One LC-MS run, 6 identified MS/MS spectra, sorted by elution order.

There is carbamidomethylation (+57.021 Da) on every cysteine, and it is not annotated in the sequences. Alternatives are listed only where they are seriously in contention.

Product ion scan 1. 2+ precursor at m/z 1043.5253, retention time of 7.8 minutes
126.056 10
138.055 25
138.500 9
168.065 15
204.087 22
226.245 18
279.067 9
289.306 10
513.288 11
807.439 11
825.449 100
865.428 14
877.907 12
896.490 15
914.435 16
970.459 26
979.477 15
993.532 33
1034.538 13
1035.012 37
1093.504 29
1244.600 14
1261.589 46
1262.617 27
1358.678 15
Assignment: KQQQQSHNNPAPGPEGQLK (probable, 90%)
Fragment matches:
807.439  y8-18
825.449  y8
865.428  b7
896.490  y9
970.459  b18(2+)
979.477  b8
993.532  y10
1034.538  p-18(2+)
1035.012  p-17(2+)
1093.504  b9
1244.600  b11-17
1261.589  b11
1358.678  b12

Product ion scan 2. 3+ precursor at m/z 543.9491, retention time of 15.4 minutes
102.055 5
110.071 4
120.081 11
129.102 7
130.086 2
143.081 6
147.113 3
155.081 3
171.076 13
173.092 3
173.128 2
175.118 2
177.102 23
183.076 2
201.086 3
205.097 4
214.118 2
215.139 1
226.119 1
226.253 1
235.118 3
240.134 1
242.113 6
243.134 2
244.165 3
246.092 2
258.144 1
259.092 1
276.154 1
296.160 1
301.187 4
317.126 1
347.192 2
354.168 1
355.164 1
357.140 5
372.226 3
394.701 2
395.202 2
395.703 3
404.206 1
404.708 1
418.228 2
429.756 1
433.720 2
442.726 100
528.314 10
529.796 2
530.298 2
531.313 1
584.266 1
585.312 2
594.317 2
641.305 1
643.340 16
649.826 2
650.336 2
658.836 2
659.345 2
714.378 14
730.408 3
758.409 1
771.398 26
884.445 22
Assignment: EALEEAEKAQIAAEK (probable, 90%)
Fragment matches:
102.055  a1
129.102  y1-18
130.086  y1-17
147.113  y1
173.092  a2
183.076  b2-18
201.086  b2
258.144  y2-18
276.154  y2
296.160  b3-18
347.192  y3
418.228  y4
429.756  y8(2+)
529.796  y10(2+)
530.298  y10(2+) isotope
531.313  y5
585.312  y11-18(2+)
594.317  y11(2+)
649.826  y12-18(2+)
658.836  y12(2+)
730.408  y7

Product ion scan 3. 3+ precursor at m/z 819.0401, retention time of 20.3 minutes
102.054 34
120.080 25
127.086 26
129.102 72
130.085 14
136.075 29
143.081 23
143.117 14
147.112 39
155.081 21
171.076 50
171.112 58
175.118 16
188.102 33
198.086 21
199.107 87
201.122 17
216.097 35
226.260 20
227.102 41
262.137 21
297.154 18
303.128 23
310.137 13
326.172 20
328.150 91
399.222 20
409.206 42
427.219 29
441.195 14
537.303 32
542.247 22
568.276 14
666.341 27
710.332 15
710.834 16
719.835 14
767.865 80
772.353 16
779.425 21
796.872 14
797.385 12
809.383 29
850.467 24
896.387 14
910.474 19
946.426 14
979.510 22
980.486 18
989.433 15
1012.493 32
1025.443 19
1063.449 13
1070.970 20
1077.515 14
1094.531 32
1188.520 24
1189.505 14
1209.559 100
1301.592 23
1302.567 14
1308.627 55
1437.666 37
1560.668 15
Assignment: NTVYSSSGVCVLYECKDQSMK (probable, 90%)
Fragment matches:
102.054  imm E
129.102  y1-18
130.085  y1-17
136.075  imm Y
147.112  y1
188.102  a2
198.086  b2-18
216.097  b2
297.154  b3-18
896.387  y7
989.433  y17(2+)
1025.443  y8
1070.970  y18(2+)
1188.520  y9
1301.592  y10
1560.668  y12
Looks chimeric with: TPEVDDEALEKFDK (2+, m/z 818.39): b2 199.107, y2 262.137, b3 328.150, y3 409.206, b4 427.219, y4 537.303, b5 542.247, y5 666.341, y6 779.425, y7 850.467, y8 979.510, y9 1094.531, y10 1209.559, y11 1308.627, y12 1437.666

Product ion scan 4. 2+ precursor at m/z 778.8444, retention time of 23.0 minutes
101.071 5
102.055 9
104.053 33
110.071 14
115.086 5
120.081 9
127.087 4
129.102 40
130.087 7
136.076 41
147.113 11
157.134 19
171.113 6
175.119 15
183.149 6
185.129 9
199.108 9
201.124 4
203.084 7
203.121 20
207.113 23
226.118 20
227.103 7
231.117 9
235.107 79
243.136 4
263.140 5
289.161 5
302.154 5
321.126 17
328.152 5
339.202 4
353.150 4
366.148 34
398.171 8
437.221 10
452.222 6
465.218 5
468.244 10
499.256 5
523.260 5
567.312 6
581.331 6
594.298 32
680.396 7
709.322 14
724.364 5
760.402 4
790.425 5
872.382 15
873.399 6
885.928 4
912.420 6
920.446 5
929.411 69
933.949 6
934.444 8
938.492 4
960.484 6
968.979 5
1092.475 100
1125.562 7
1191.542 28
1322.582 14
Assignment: YAMVYGYNAAYDR (secure, 99%)
Fragment matches:
104.053  imm M
136.076  imm Y
175.119  y1
203.084  internal-AM
203.121  internal-MV-28
207.113  a2
231.117  internal-MV
235.107  b2
263.140  internal-VY
302.154  internal-AMV
366.148  b3
437.221  a4
465.218  b4
709.322  y6
872.382  y7
929.411  y8
1092.475  y9
1191.542  y10
1322.582  y11

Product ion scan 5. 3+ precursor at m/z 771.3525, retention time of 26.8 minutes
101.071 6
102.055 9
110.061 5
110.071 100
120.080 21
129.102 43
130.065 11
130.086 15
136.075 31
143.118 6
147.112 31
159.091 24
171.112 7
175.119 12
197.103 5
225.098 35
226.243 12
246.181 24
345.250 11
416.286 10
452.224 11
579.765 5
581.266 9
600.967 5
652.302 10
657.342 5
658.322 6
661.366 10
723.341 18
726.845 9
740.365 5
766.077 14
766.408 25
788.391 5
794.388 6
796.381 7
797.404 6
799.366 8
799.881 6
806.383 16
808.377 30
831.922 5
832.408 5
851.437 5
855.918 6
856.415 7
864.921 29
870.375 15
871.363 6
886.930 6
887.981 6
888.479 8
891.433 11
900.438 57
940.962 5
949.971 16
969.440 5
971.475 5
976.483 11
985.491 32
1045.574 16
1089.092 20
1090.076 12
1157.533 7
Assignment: KKNPDGSWEDWVM(ox)AAYQDR (probable, 90%)
Fragment matches:
101.071  imm Q
102.055  imm E
129.102  b2(2+)
136.075  imm Y
159.091  imm W
175.119  y1
581.266  y4
652.302  y5
723.341  y6
806.383  y7-64
870.375  y7
969.440  y8

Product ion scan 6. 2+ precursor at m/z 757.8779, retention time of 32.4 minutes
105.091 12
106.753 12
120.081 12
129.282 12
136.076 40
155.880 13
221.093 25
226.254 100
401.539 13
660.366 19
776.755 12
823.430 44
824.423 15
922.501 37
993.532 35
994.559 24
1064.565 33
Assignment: YGETAAVYVAVESR (probable, 90%)
Fragment matches:
136.076  imm Y
221.093  b2
660.366  y6
823.430  y7
922.501  y8
993.532  y9
1064.565  y10

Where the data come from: The peptides come from proteins digested with trypsin. Measurements were performed with Orbitrap Exploris 480 as the instrument.